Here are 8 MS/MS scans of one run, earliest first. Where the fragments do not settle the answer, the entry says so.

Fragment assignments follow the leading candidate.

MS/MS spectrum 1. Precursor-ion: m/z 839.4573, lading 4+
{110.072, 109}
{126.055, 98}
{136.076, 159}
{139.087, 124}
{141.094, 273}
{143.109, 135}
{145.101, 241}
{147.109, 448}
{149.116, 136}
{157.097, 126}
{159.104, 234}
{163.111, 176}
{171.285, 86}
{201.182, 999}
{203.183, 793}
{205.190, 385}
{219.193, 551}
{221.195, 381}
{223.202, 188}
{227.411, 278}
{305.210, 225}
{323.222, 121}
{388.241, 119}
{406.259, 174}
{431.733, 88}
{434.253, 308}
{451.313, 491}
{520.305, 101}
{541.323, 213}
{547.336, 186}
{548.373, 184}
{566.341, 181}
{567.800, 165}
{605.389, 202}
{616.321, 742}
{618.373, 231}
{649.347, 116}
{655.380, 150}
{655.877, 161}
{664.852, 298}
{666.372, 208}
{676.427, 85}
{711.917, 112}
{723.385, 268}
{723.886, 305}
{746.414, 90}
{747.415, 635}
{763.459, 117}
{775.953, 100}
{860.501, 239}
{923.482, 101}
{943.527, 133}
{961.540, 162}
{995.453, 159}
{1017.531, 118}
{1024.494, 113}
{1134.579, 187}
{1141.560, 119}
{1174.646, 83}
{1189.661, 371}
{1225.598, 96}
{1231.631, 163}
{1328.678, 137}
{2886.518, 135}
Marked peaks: y1 (451.313); y2 (566.341); y7 (1174.646); y9^2 (723.385); b1 (406.259); b2 (520.305); b3 (649.347); b4^2 (541.323); b6^2 (655.380); b7^2 (711.917); b8^2 (775.953); b17-H2O^2 (1328.678); Y immonium (136.076); tag ion (305.210); b6^2 isotope (655.877); y9^2 isotope (723.886)
Match: (+304.21)-TNEK(+304.21)VELQELN(+0.98)DRFANYIDK(+304.21) isolated at M+2
Posterior probability: 0.75
Close rivals: (+304.21)-TNEK(+304.21)VELQELNDRFANYIDK(+304.21) isolated at M+3 (0.10); (+304.21)-TNEK(+304.21)VELQELNDRFAN(+0.98)YIDK(+304.21) isolated at M+2 (0.05)

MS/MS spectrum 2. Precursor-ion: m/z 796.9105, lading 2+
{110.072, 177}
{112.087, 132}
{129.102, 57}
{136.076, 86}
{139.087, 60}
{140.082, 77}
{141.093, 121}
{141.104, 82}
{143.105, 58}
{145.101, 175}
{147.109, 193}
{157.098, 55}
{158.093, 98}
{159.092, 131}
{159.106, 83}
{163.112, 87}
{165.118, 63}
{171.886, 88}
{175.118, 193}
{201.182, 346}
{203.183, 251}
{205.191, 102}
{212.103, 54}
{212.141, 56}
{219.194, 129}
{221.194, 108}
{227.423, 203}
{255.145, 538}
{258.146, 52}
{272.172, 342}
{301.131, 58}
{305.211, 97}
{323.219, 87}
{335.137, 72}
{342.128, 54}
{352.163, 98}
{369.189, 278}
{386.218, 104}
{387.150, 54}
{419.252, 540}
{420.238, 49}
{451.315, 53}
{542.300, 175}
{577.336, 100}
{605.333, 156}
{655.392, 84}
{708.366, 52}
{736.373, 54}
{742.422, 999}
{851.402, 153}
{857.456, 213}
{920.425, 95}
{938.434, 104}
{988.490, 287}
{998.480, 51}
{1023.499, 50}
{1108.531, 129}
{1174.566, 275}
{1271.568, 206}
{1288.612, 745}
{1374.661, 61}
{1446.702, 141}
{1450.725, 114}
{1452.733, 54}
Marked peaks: y1 (175.118); y2 (272.172); y3 (386.218); y5 (542.300); y6 (655.392); y7 (742.422); y8 (857.456); y9 (988.490); y10 (1174.566); b1 (419.252); b2 (605.333); b3 (736.373); b4 (851.402); b5 (938.434); b7 (1108.531); y1-NH3 (158.093); y2-NH3 (255.145); y3-NH3 (369.189); b5-H2O (920.425); a2 (577.336); a3 (708.366); internal-GV-CO (129.102); internal-GV (157.098); internal-NP (212.103); internal-SLG (258.146); R-NH3 immonium (112.087); W immonium (159.092); tag ion (305.211)
Match: (+304.21)-NWMN(+0.98)SLGVNPR
Posterior probability: 0.99
Precursor error: -1.2 ppm | Bond coverage: 10 of 10 | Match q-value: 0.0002

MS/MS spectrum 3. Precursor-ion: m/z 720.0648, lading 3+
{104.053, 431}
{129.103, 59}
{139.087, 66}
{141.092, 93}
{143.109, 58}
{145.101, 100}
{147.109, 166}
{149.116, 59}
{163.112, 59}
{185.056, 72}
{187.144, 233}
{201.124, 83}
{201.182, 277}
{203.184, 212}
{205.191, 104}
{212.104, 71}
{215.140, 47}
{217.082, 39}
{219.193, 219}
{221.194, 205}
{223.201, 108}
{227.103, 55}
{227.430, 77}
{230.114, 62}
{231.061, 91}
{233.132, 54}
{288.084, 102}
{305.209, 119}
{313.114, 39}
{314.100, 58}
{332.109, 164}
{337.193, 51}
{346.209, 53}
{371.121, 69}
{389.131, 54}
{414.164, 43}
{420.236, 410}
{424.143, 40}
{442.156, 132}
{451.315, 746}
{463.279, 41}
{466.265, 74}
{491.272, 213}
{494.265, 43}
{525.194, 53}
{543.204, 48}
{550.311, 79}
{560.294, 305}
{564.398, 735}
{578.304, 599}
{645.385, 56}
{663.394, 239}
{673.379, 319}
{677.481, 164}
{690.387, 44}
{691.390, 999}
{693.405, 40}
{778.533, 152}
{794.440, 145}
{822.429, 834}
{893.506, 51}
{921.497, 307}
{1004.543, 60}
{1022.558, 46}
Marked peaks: y1 (451.315); y2 (564.398); y3 (677.481); y4 (778.533); b1 (420.236); b2 (491.272); b3 (578.304); b4 (691.390); b5 (822.429); b6 (921.497); b3-H2O (560.294); b4-H2O (673.379); b7-H2O (1004.543); a2 (463.279); a3 (550.311); a4 (663.394); a6 (893.506); internal-TN(+0.98) (217.082); internal-N(+0.98)D (231.061); internal-TN(+0.98)D (332.109); M immonium (104.053); tag ion (305.209)
Match: (+304.21)-DASLMVTN(+0.98)DGATILK(+304.21)
Posterior probability: 0.85
Close rivals: (+304.21)-DASLMVTNDGATILK(+304.21) isolated at M+1 (0.05)
Precursor error: -4.0 ppm | Bond coverage: 10 of 14 | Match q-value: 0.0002

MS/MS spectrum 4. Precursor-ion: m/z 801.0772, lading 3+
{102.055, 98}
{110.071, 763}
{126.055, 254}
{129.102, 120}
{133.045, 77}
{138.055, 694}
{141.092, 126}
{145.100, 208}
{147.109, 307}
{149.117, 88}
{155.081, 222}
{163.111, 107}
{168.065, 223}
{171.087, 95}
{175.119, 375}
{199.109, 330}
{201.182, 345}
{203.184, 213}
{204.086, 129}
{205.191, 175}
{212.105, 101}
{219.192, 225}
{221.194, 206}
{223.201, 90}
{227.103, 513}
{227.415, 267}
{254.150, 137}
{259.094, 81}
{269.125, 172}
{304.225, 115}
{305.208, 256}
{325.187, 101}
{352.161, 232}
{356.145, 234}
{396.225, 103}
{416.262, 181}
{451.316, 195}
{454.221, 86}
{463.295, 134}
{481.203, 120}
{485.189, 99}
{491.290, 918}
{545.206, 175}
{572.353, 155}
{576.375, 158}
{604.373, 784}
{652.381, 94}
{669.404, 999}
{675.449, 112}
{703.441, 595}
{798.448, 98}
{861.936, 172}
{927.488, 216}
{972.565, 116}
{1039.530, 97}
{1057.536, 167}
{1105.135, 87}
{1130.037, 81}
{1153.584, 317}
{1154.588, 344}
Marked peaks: y1 (175.119); y4 (416.262); y6 (572.353); y7 (669.404); y8 (798.448); y9 (927.488); y11 (1153.584); b1 (491.290); b2 (604.373); b3 (703.441); y7-NH3 (652.381); a1 (463.295); a2 (576.375); a3 (675.449); internal-PGV (254.150); internal-PGVA (325.187); internal-EPE (356.145); internal-PGVAA (396.225); internal-EPEE (485.189); E immonium (102.055); y11 isotope (1154.588)
Match: (+304.21)-WIVP(+15.99)GGGMEPEEEPGVAAVR isolated at M+1
Posterior probability: 0.85
Close rivals: (+304.21)-WIVPGGGM(+15.99)EPEEEPGVAAVR isolated at M+1 (0.15)
Bond coverage: 10 of 19

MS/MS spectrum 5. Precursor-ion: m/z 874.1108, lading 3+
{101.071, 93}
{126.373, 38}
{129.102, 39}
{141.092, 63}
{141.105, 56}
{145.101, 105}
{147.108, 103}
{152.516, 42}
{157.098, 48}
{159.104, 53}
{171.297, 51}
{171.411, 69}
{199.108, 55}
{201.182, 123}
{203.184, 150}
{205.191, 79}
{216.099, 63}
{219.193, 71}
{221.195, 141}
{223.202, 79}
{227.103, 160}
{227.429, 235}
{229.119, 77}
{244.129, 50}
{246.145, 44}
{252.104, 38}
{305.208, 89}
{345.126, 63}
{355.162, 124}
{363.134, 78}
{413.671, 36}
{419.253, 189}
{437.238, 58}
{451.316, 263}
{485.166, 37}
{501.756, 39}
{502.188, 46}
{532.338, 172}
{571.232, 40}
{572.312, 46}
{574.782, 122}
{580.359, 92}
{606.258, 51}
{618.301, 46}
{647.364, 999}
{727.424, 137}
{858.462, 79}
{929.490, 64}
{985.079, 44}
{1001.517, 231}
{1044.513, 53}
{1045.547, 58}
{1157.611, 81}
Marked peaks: y1 (451.316); y2 (580.359); y3 (727.424); y4 (858.462); y5 (929.490); y7 (1157.611); b1 (419.253); b2 (532.338); b3 (647.364); b6 (1001.517); internal-PE-CO (199.108); internal-PE (227.103); internal-LD (229.119); internal-PEQ (355.162); internal-QM(+15.99)S (363.134); Q immonium (101.071); tag ion (305.208)
Match: (+304.21)-NLDPEQM(+15.99)SQVLDAMFEK(+304.21) isolated at M+1
Posterior probability: 0.98
Bond coverage: 10 of 16 | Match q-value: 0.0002

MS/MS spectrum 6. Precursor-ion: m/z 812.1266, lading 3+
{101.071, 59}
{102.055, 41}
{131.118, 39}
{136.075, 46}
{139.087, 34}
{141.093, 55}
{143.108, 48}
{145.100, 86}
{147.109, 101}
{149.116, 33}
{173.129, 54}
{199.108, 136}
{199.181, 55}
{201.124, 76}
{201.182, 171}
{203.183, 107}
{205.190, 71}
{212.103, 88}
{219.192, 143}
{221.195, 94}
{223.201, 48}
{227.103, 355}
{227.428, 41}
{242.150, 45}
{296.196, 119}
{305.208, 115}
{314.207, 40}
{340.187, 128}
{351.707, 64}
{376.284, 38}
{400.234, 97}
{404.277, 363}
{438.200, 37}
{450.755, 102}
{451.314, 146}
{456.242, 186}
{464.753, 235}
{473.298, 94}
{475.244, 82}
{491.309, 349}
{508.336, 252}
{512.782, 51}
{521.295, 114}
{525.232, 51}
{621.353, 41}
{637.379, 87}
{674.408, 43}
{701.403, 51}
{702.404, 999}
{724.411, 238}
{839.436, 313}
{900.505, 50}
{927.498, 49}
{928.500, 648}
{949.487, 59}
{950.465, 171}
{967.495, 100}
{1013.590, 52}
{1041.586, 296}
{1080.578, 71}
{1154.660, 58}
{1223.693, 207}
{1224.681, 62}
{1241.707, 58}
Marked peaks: y1 (451.314); y2 (508.336); y3 (637.379); y4 (724.411); y5 (839.436); y6 (967.495); y7 (1080.578); b1 (404.277); b2 (491.309); b4 (702.404); b6 (928.500); b7 (1041.586); b8 (1154.660); b9 (1241.707); y6-H2O (949.487); y6-NH3 (950.465); y6-H2O^2 (475.244); b2-H2O (473.298); b9-H2O (1223.693); b9-NH3 (1224.681); a1 (376.284); a4 (674.408); a6 (900.505); a7 (1013.590); internal-LS-CO (173.129); internal-PE-CO (199.108); internal-LS (201.124); internal-PN (212.103); internal-PE (227.103); internal-LQ (242.150); internal-LLS-H2O (296.196); internal-LLS (314.207); internal-PEL (340.187); Q immonium (101.071); E immonium (102.055); tag ion (305.208)
Match: (+304.21)-VSPNPELLSLLQN(+0.98)SEGK(+304.21)
Posterior probability: 0.99
Precursor error: +0.1 ppm | Bond coverage: 14 of 16 | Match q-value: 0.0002

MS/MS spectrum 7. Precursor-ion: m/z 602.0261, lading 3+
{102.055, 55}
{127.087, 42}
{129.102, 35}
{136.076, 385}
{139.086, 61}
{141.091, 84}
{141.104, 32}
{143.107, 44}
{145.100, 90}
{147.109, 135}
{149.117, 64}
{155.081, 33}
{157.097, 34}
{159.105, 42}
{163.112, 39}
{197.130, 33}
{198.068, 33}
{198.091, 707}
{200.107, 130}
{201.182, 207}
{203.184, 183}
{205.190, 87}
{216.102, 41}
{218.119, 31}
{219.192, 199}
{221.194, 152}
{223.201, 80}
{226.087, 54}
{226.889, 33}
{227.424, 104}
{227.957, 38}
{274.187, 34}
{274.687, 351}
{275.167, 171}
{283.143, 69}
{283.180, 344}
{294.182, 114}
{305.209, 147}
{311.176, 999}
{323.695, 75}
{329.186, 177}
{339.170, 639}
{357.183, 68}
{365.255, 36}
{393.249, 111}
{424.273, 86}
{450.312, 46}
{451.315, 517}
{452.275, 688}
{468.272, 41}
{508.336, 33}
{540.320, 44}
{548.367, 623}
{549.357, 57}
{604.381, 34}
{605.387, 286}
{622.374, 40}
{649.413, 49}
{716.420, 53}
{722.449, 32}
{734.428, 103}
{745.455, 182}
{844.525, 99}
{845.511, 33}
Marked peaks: y1 (451.315); y2 (548.367); y2^2 (274.687); y3 (649.413); b1 (452.275); b4 (745.455); b5 (844.525); internal-PPVV (393.249); Y immonium (136.076); tag ion (305.209)
Match: (+304.21)-FPPVVFYTPK(+304.21) isolated at M+1
Posterior probability: 0.99
Bond coverage: 6 of 9 | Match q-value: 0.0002

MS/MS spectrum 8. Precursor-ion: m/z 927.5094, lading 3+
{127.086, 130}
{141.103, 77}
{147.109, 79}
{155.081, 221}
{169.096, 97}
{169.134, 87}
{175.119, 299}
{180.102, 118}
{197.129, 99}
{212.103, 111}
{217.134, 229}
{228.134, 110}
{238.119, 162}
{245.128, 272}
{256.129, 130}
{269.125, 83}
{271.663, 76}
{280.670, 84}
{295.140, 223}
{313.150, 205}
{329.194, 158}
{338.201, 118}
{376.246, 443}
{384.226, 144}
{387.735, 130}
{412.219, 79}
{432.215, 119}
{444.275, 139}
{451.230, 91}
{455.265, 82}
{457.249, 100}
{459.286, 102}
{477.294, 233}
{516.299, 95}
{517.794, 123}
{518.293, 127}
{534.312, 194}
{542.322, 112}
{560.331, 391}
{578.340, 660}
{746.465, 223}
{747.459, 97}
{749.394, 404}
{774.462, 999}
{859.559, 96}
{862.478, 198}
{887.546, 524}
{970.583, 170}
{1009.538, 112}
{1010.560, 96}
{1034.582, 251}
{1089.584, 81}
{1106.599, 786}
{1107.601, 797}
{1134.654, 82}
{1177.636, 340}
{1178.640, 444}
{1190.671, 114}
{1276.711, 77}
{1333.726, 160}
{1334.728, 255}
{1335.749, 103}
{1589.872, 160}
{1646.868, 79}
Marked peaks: y1 (175.119); y3 (432.215); y6 (749.394); y7 (862.478); y8 (1009.538); y9 (1106.599); y10 (1177.636); y11 (1276.711); y12 (1333.726); b1 (376.246); b2 (477.294); b3 (578.340); b5 (774.462); b6 (887.546); b7 (1034.582); b9 (1190.671); y9-NH3 (1089.584); b2-H2O (459.286); b3-H2O (560.331); b7-CH4SO (970.583); a5 (746.465); internal-GP-CO (127.086); internal-AP-CO (141.103); internal-GP (155.081); internal-AP (169.096); internal-PV-CO (169.134); internal-PV (197.129); internal-GPG (212.103); internal-PF-CO (217.134); internal-GVA (228.134); internal-PGT-H2O (238.119); internal-PF (245.128); internal-PGT (256.129); internal-GPGT (313.150); internal-PGTGV (412.219); internal-PVIM(+15.99) (457.249); y9 isotope (1107.601); y10 isotope (1178.640); y12 isotope (1334.728)
Match: (+304.21)-ATTPVIM(+15.99)VGPGTGVAPFIGFIQER isolated at M+2
Posterior probability: 0.99
Bond coverage: 16 of 23 | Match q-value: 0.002

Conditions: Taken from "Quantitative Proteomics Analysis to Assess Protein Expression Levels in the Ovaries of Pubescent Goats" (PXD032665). Material from Capra hircus was analysed. Sample conditions: strain: Anhui white goat; material: ovary; itraq mix: prepubertal and pubertal ovaries. The digestion used trypsin. Analysis was carried out on Q Exactive HF.